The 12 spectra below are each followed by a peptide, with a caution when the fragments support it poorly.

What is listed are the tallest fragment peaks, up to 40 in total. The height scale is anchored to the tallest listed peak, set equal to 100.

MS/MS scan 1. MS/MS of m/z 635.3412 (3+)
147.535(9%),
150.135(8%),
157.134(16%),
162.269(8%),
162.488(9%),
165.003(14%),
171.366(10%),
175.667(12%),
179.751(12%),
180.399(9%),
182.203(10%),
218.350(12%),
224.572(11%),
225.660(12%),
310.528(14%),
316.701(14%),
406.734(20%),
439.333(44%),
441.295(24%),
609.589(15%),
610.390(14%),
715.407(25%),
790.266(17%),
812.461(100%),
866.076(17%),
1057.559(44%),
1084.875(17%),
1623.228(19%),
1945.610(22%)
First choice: AIYSIADISGTPLIEGQR
P(correct): 0.60
Peak identities: 157.134 a2, 406.734 y7²⁺, 715.407 y6, 812.461 y7, 1057.559 y10

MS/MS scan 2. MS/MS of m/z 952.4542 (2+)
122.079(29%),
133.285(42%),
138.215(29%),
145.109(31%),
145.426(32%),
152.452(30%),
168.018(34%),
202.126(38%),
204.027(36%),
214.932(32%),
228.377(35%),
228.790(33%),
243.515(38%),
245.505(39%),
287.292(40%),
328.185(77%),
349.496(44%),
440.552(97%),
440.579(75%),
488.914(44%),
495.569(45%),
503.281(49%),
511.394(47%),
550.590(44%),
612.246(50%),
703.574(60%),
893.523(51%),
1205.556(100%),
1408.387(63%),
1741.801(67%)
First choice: VIDLEESEDEIEDIQK
P(correct): 0.60
Peak identities: 328.185 b3, 503.281 y4, 1205.556 y10

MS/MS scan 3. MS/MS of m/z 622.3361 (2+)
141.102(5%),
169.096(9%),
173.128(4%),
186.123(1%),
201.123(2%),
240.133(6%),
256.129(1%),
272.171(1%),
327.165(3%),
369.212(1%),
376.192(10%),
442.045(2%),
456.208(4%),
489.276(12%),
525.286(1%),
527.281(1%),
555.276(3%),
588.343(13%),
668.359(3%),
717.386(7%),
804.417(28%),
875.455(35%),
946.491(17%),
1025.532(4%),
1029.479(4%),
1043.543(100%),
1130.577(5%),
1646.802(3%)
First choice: LSPAASEVLGSGR
P(correct): 0.99
Elemental formula: C52H90N16O19 | Theoretical neutral mass: 1242.6568 Da | Precursor error: +0.7 ppm | Share of listed intensity explained: 95% | Bonds covered: 9 of 12
Peak identities: 141.102 internal PA-CO, 169.096 internal PA, 173.128 a2, 201.123 b2, 240.133 internal PAA, 256.129 internal SPA, 327.165 internal SPAA, 369.212 b4, 376.192 y4, 456.208 internal PAASE, 489.276 y5, 527.281 b6, 555.276 internal PAASEV, 588.343 y6, 717.386 y7, 804.417 y8, 875.455 y9, 946.491 y10, 1025.532 y11-H2O, 1043.543 y11, 1130.577 y12

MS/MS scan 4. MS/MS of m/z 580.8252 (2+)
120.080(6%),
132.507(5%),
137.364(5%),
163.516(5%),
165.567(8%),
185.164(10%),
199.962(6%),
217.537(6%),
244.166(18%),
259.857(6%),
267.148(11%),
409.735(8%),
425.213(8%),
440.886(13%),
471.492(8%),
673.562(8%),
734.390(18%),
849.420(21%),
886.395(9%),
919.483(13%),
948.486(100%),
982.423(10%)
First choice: LVVDANVQFR
P(correct): 0.90
Elemental formula: C52H85N15O15 | Theoretical neutral mass: 1159.6350 Da | Precursor error: +0.8 ppm | Share of listed intensity explained: 54% | Bonds covered: 3 of 9
Peak identities: 120.080 imm. F, 185.164 a2, 425.213 y7²⁺, 734.390 y6, 849.420 y7, 948.486 y8

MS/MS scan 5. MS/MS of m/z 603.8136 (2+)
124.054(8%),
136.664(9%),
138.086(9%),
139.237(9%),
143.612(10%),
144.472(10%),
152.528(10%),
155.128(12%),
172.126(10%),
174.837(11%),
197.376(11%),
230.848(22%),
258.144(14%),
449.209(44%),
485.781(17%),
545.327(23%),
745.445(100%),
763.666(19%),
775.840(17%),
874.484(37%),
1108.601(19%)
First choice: GSSTESIAVVEK
P(correct): 0.90
Elemental formula: C50H87N13O21 | Theoretical neutral mass: 1205.6139 Da | Precursor error: -1.1 ppm | Share of listed intensity explained: 42% | Bonds covered: 3 of 11
Peak identities: 258.144 y2-H2O, 545.327 y5, 745.445 y7, 874.484 y8

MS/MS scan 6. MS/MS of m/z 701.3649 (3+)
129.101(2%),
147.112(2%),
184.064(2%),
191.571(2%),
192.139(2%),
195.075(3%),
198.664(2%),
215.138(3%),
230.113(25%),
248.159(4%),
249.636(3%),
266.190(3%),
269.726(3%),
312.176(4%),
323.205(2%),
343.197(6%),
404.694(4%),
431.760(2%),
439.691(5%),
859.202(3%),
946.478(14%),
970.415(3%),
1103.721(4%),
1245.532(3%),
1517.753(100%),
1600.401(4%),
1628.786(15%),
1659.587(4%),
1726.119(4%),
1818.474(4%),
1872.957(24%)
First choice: TQLLEPPKGASGGGEGFEVTK
P(correct): 0.90
Elemental formula: C92H148N24O32 | Theoretical neutral mass: 2101.0691 Da | Precursor error: +1.8 ppm | Share of listed intensity explained: 71% | Bonds covered: 6 of 20 | From protein: Developmentally-regulated G-protein 1 (DRG1, Q9LQK0)
Peak identities: 129.101 y1-H2O, 147.112 y1, 230.113 b2, 248.159 y2, 312.176 y5²⁺, 323.205 internal PPK, 343.197 b3, 1517.753 y16, 1628.786 y17-H2O, 1872.957 y19

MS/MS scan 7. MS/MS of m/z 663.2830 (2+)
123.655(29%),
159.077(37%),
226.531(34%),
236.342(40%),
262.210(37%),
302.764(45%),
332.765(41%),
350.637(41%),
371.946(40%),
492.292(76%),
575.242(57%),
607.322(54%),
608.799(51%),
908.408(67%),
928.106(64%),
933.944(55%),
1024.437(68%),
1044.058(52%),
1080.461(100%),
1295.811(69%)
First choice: ASSGDGDEDFAVR
P(correct): 0.90
Elemental formula: C53H80N16O24 | Theoretical neutral mass: 1324.5531 Da | Precursor error: -1.3 ppm | Share of listed intensity explained: 37% | Bonds covered: 5 of 12
Peak identities: 159.077 b2, 492.292 y4, 575.242 y11-H2O²⁺, 607.322 y5, 908.408 y8, 1080.461 y10

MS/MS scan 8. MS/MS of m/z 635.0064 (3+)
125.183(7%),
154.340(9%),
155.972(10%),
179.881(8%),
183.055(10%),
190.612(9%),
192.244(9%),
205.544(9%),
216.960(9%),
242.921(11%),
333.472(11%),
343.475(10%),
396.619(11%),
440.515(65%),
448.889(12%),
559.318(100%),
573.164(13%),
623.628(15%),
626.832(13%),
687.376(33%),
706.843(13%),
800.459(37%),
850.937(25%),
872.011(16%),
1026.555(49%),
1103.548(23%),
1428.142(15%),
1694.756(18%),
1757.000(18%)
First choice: APLTAHASQPEIQSSLPR
P(correct): 0.60
Peak identities: 559.318 y5, 687.376 y6, 800.459 y7, 1026.555 y9, 1103.548 b11

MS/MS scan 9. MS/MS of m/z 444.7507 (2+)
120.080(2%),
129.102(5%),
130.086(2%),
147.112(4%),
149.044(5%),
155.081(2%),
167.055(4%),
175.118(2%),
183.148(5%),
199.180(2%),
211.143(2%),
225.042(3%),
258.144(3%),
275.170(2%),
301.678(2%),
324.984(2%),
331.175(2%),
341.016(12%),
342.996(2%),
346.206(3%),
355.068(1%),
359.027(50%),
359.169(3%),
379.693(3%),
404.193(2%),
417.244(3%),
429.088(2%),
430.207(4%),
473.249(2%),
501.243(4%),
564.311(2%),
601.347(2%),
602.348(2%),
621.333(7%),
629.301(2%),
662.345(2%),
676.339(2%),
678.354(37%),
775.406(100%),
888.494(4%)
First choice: LPGGFAAQK
P(correct): 0.99
Elemental formula: C41H65N11O11 | Theoretical neutral mass: 887.4865 Da | Precursor error: +0.4 ppm | Share of listed intensity explained: 66% | Bonds covered: 8 of 8
Peak identities: 120.080 imm. F, 129.102 y1-H2O, 130.086 y1-NH3, 147.112 y1, 155.081 internal PG, 183.148 a2, 211.143 b2, 258.144 y2-NH3, 275.170 y2, 346.206 y3, 359.169 internal PGGF, 379.693 y8-NH3²⁺, 417.244 y4, 430.207 internal PGGFA, 501.243 internal PGGFAA, 564.311 y5, 621.333 y6, 678.354 y7, 775.406 y8, 888.494 parent

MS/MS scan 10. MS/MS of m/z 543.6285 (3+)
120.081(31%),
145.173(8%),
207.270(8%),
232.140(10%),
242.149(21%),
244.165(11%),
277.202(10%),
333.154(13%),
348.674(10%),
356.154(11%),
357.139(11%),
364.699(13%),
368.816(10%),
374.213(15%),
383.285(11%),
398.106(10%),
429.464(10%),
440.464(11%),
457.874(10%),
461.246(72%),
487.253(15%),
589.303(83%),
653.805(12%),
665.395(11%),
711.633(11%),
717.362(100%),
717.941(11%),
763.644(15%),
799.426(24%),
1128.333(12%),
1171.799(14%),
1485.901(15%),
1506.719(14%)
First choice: QSSALLQALQQSAAGR
P(correct): 0.90
Elemental formula: C67H117N23O24 | Theoretical neutral mass: 1627.8642 Da | Precursor error: -0.3 ppm | Share of listed intensity explained: 56% | Bonds covered: 7 of 15
Peak identities: 232.140 y2, 242.149 internal LQ, 356.154 b4-H2O, 357.139 b4-NH3, 374.213 y4, 461.246 y5, 487.253 b5, 589.303 y6, 717.362 y7, 799.426 b8

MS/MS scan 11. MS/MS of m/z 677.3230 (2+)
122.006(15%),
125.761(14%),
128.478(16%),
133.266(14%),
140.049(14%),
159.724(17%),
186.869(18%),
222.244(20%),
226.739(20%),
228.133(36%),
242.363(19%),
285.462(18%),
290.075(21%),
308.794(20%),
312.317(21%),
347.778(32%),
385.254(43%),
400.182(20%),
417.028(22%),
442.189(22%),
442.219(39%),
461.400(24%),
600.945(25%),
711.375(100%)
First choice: ENGDLNPNDPLR
P(correct): 0.60
Peak identities: 385.254 y3, 400.182 internal NGDL, 711.375 y6

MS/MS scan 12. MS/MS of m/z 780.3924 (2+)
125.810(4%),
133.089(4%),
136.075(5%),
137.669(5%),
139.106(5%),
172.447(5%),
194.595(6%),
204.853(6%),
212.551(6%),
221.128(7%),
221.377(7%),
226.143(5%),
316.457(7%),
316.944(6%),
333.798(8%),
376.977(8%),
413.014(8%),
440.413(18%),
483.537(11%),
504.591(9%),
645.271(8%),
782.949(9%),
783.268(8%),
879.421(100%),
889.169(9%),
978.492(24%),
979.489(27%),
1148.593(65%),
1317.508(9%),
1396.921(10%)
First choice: FTYGLVMEEITTR
P(correct): 0.90
Elemental formula: C70H110N16O22S | Theoretical neutral mass: 1558.7701 Da | Precursor error: +0.1 ppm | Share of listed intensity explained: 56% | Bonds covered: 3 of 12
Peak identities: 136.075 imm. Y, 221.128 a2, 879.421 y7, 978.492 y8, 979.489 y8+i, 1148.593 y10

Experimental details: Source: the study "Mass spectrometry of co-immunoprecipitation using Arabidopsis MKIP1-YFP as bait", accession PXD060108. Species of origin: Arabidopsis thaliana. The digest was prepared with trypsin. Acquired on Q Exactive. Fragment peaks have been charge-reduced to 1+ wherever their charge could be determined.